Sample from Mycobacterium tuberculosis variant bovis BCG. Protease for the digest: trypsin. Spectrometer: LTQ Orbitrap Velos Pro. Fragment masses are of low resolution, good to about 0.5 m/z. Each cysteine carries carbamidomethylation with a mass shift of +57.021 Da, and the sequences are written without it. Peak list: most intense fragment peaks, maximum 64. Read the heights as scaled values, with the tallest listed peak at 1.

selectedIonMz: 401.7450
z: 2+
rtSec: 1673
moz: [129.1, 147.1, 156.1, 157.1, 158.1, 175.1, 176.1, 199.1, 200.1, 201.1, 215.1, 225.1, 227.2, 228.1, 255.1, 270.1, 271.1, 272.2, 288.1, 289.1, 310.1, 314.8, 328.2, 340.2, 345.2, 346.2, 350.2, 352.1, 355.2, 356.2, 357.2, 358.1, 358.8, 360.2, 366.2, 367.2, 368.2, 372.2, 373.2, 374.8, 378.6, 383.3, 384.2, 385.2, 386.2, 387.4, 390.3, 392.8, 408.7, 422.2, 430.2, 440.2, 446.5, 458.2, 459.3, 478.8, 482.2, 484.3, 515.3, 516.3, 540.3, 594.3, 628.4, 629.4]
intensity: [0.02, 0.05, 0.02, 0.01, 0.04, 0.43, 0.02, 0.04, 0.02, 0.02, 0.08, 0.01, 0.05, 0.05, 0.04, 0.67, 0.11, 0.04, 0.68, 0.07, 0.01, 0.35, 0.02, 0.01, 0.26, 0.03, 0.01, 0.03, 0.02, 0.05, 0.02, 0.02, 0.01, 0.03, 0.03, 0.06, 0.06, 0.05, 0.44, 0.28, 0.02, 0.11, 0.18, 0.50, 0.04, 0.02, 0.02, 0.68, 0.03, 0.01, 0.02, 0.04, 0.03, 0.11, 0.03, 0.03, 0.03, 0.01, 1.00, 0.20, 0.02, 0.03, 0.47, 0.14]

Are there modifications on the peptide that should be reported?
No.

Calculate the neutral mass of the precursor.
801.475 Da, from (m/z − 1.00728) × 2.

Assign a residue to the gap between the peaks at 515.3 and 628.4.
The gap amounts to 113.1; the matching residue is leucine or isoleucine (L/I) at residue mass 113.1.

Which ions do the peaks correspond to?
| m/z | ion |
|---|---|
| 515.3 | y5 |
| 392.8 | prec-H2O 2+ |
| 288.1 | b3 or y2 |
| 270.1 | b3-H2O or y2-H2O |
| 385.2 | y4-NH3 |
| 628.4 | y6 |
| 175.1 | y1 or b2 |
| 314.8 | y6 2+ |
| 345.2 | y3 |
| 516.3 | y5 isotope |
| 384.2 | y4-H2O or b4-NH3 |
| 629.4 | y6 isotope |
| 458.2 | b5 |
| 383.3 | b4-H2O |
| 147.1 | a2 |
| 440.2 | b5-H2O |
| 386.2 | y4-NH3 isotope |
| 459.3 | b5 isotope |
| 328.2 | y3-NH3 |

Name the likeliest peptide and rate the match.
SSLIGGIR [confident, 99%]

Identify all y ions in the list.
y3, y5 and y6.